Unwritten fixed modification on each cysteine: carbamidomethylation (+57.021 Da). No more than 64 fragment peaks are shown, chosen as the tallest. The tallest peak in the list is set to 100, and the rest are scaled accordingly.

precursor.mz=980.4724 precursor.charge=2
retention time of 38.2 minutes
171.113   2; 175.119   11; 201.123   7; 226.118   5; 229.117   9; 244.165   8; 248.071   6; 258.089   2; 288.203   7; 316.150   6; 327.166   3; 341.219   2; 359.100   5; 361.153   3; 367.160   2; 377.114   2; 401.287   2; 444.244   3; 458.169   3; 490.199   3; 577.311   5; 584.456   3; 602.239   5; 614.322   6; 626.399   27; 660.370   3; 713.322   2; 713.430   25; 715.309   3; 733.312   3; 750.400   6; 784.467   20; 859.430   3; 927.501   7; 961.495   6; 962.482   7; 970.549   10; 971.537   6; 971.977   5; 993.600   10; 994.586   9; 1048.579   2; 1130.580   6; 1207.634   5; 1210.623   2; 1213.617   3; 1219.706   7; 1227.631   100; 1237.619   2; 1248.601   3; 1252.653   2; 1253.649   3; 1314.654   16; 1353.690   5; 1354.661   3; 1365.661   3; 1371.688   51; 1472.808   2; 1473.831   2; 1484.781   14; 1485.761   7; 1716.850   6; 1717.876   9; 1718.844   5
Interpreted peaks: 175.119 = y1, 288.203 = y2, 401.287 = y3, 626.399 = y5, 713.430 = y6, 784.467 = y7, 970.549 = y8, 1130.580 = y9, 1227.631 = y10, 614.322 = y10++, 1314.654 = y11, 1371.688 = y12, 1484.781 = y13, 229.117 = b2, 316.150 = b3, 733.312 = b7, 1354.661 = y12-NH3, 458.169 = b4-H2O, 715.309 = b7-H2O, 201.123 = a2, 171.113 = LG internal, 226.118 = PQ internal, 248.071 = SC internal, 258.089 = PC internal, 359.100 = ESC-H2O internal, 361.153 = SCL internal, 377.114 = ESC internal, 490.199 = ESCL internal, 602.239 = PCWAS internal
Assignment: VESCLGSPCWASPQLLR (confidence 99%)
Formula: C84H134N24O26S2; Monoisotopic mass: 1958.9343 Da; Protein: Ribosomal biogenesis protein LAS1L (LAS1L, Q9Y4W2); Location: 466-482; Species: Homo sapiens; Observed mass: 1958.930 Da; Order not fixed by the main ion series: V1-E2, P13-Q14

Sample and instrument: Organism of origin: Homo sapiens. Sample conditions: run type: fraction series; strain: Hep3B; material: cells; health: hepatocellular carcinoma; method: Q Exactive, data-dependent LC-MS/MS; fraction: fraction 12. Peptide fragmentation: HCD.